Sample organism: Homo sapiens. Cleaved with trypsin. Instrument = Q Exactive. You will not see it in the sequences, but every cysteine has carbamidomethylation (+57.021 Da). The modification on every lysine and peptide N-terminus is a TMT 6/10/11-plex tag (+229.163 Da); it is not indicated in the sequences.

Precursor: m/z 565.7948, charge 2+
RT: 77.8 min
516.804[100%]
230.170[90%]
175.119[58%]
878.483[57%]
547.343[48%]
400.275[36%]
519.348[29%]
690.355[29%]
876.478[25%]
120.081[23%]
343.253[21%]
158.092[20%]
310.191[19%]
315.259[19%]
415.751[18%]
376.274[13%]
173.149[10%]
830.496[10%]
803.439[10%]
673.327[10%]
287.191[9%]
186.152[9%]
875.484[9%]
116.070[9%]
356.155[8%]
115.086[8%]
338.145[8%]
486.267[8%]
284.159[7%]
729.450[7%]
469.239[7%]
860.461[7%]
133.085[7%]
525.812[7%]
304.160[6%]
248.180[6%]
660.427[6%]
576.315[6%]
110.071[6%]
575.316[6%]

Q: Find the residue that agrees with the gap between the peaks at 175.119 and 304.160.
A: A difference of 129.041 is observed; it matches glutamate (E), residue mass 129.043.

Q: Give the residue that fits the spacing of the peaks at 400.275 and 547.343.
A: Measured gap 147.068 versus residue mass 147.068: a match to phenylalanine (F).

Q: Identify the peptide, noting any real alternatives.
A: LGFLS[+79.9663]ER, very high

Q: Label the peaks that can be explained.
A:
- 120.081: imm F
- 158.092: y(1)-17
- 175.119: y(1)
- 230.170: tag ion
- 304.160: y(2)
- 315.259: a(1)
- 343.253: b(1)
- 400.275: b(2)
- 486.267: y(4)-98
- 516.804: precursor-98^2+
- 519.348: a(3)
- 547.343: b(3)
- 660.427: b(4)
- 690.355: y(6)-98
- 729.450: b(5)-98

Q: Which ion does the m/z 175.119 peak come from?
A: The peak at m/z 175.119 is the ion y(1), which here means the last residue (R), charge 1+.

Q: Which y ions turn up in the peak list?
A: y1 and y2.

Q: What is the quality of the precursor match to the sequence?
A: Theory gives m/z 565.7941; the error is then +1.3 ppm.